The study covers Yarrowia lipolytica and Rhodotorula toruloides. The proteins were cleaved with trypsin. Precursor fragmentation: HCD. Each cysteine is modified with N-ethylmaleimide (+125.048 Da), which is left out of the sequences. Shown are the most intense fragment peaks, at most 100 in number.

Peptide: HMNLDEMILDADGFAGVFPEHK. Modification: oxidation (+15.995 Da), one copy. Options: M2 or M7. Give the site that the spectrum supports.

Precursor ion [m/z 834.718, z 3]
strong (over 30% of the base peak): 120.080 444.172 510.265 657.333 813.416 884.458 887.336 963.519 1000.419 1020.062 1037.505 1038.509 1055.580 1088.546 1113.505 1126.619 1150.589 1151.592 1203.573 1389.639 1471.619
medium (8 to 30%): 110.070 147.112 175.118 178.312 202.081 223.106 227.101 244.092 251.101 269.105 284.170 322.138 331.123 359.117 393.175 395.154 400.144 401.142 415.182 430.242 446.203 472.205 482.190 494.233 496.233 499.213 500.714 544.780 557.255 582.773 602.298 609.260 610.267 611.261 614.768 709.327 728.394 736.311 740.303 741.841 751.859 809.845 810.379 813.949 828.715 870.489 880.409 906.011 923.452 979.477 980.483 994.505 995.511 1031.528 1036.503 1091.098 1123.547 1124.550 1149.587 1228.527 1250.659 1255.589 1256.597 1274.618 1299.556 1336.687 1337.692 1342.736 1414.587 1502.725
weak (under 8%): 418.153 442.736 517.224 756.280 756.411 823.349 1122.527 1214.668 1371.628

Supporting ion data: b2 at 269.105, b5 at 611.261 and b6 at 740.303. Fit: M7, not M2. Position of the modification: M7. Written out: HMNLDEM(+15.99)ILDADGFAGVFPEHK.

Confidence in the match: 0.99
Fragment annotation:
887.34	b7
1000.42	b8
813.42	y7
884.46	y8
510.27	y4
1389.64	y13
657.33	y5
1203.57	y11
1088.55	y10
444.17	b7²⁺
1113.51	b9
1471.62	b13
120.08	imm. F
1274.62	y12
500.71	b8²⁺
611.26	b5
740.30	b6
1228.53	b10
1031.53	y9
284.17	y2
557.26	b9²⁺
614.77	b10²⁺
1502.73	y14
736.31	b13²⁺
544.78	y10²⁺
1299.56	b11
828.72	p-H2O³⁺
269.11	b2
227.10	internal PE
602.30	y11²⁺
809.85	b14²⁺
496.23	b4
751.86	y14²⁺
359.12	internal DADG
110.07	imm. H
1256.60	y12-H2O
1414.59	b12
472.21	internal NLDE
415.18	internal LDAD
244.09	internal ADG
147.11	y1
1371.63	y13-H2O
756.41	y6
442.74	y8²⁺